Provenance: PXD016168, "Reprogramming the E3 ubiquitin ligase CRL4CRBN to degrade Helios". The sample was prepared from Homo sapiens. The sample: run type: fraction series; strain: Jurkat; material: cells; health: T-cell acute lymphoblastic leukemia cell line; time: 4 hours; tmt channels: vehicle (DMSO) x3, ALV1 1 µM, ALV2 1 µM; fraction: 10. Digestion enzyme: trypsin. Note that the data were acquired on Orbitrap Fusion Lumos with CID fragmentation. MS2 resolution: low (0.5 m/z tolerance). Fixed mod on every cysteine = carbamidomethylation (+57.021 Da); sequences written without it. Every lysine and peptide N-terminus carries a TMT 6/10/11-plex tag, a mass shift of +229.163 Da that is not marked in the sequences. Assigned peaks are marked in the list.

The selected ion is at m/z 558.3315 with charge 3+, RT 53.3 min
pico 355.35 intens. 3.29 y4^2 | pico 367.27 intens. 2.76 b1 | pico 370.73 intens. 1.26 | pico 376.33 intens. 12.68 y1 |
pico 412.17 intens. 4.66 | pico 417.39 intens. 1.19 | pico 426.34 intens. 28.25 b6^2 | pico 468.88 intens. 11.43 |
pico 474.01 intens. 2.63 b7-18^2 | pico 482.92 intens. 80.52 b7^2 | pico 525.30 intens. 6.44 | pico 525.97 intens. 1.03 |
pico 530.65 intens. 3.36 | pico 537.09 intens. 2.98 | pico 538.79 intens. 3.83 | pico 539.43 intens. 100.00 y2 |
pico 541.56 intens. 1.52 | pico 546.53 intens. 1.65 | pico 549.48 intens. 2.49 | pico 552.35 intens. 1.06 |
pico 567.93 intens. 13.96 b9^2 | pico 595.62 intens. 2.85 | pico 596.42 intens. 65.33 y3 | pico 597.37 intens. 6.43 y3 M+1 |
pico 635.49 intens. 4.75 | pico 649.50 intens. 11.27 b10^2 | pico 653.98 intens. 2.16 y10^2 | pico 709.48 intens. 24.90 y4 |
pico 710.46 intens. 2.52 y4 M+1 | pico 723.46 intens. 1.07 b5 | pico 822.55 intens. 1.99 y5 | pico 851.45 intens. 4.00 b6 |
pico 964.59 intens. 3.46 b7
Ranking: {"HPTTGQILGYK": 0.99}
Modifications: only the fixed ones
Formula: C71[13C]8H127N17[15N]2O20
Monoisotopic mass: 1671.9714 Da
Matched intensity: 88%
Backbone bonds with an ion: 7 of 10
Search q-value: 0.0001
From protein: Superkiller complex protein 2 (SKIC2, Q15477)
Protein's organism: Homo sapiens
Stretches of unproven order: P2-G5